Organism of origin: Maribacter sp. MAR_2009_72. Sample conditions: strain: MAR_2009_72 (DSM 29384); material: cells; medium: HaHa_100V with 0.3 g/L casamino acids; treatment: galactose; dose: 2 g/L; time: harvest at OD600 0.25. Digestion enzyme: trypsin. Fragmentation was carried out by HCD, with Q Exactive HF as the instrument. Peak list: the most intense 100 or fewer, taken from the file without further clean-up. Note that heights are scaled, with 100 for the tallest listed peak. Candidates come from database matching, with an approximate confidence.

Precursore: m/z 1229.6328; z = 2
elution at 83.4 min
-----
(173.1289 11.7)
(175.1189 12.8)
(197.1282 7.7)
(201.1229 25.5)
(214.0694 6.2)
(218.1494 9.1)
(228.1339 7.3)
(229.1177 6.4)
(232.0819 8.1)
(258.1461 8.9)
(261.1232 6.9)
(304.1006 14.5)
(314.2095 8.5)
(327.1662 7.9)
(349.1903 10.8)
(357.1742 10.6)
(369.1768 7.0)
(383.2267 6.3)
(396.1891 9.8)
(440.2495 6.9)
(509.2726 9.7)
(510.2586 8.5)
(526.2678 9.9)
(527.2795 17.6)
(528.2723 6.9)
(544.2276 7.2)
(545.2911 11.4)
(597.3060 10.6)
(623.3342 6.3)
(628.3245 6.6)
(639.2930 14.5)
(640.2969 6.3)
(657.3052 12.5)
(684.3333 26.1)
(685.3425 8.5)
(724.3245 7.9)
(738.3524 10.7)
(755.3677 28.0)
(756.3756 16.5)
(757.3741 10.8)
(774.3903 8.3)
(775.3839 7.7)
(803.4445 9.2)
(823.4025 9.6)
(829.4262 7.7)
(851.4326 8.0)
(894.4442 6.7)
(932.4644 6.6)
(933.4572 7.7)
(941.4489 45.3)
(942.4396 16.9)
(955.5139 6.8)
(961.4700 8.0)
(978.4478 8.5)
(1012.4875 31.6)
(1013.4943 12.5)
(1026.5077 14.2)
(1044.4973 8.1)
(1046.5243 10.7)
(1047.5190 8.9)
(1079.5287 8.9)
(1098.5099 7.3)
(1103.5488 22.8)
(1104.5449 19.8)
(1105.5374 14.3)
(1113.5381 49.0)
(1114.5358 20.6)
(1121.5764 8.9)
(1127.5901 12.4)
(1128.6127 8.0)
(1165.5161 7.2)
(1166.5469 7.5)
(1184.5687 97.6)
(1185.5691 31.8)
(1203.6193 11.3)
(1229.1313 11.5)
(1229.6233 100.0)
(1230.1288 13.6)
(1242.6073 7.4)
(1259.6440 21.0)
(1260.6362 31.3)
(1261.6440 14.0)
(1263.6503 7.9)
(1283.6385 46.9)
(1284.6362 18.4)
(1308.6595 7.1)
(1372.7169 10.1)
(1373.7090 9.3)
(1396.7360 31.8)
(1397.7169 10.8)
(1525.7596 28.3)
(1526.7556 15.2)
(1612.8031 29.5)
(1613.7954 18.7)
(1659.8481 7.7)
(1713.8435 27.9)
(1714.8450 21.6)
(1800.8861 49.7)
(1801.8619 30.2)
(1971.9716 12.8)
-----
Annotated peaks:
y1 +R 175.1189
y4 +STY 526.2678
y5 +A 597.3060
y6 +S 684.3333
y7 +A 755.3677
y8 +W 941.4489
y9 +A 1012.4875
y10 +T 1113.5381
y11 +A 1184.5687
y12 +V 1283.6385
y13 +L 1396.7360
y14 +E 1525.7596
y15 +S 1612.8031
y16 +T 1713.8435
y17 +S 1800.8861
b2 +SI 201.1229
b3 +L 314.2095
b6 +SSG 545.2911
y7-NH3 738.3524
y11-H2O 1166.5469
b4-H2O 383.2267
b6-H2O 527.2795
a2 173.1289
precursor^2+ 1229.6233
int(SGL) 258.1461
y6 M+1 685.3425
y7 M+1 756.3756
y7 M+2 757.3741
y9 M+1 1013.4943
y10 M+1 1114.5358
y11 M+1 1185.5691
precursor^2+ M+1 1230.1288
y12 M+1 1284.6362
y14 M+1 1526.7556
y15 M+1 1613.7954
y16 M+1 1714.8450
Top hit: SILSSGLSTSELVATAWASASTYR
Match confidence: secure, 99%
Modifications: none
Mass error: +5.0 ppm
Share of listed intensity explained: 58%
Cleavages seen: 18 of 23
Order not shown by the fragments: S1-I2, S4-G6, S21-Y23